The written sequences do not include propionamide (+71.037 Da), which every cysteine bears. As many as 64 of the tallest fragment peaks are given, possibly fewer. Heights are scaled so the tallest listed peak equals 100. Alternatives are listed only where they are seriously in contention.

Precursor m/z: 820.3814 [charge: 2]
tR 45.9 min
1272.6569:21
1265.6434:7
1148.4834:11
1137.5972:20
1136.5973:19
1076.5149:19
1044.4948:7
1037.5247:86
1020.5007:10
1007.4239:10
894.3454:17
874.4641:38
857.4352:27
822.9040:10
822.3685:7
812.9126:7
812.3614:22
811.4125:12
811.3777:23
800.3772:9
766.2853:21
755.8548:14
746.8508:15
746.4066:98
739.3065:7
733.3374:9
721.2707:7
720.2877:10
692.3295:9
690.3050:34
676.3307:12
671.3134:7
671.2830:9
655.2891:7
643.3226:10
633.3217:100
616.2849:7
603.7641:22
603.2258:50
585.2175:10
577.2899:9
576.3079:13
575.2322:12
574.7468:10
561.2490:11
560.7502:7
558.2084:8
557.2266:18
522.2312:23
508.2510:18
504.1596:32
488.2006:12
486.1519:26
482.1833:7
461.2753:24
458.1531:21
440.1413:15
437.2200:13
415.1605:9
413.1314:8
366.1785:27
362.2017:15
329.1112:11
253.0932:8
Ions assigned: 362.20 = y_3, 461.28 = y_4, 486.15 = b_5-H2O, 504.16 = b_5, 575.23 = a_6, 576.31 = y_5, 585.22 = b_6-H2O, 603.23 = b_6, 616.28 = y_6-NH3, 633.32 = y_6, 746.41 = y_7, 766.29 = b_7, 811.38 = prec-H2O 2+, 857.44 = y_8-NH3, 874.46 = y_8, 894.35 = b_8, 1007.42 = b_9, 1020.50 = y_9-NH3, 1037.52 = y_9, 1136.60 = y_10, 1137.60 = y_10 M+1, 1265.64 = y_11
Call: [Formyl]-SGDSEVYQLGDVSQK (outside chance, 35%); SGDS[Formyl]EVYQLGDVSQK (outside chance, 25%); S[Formyl]GDSEVYQLGDVSQK (outside chance, 20%); something unlisted (outside chance, 20%)

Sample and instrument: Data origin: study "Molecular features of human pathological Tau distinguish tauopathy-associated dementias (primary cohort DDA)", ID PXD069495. Source species: Homo sapiens. Digestion was done with trypsin. The instrument was timsTOF Pro.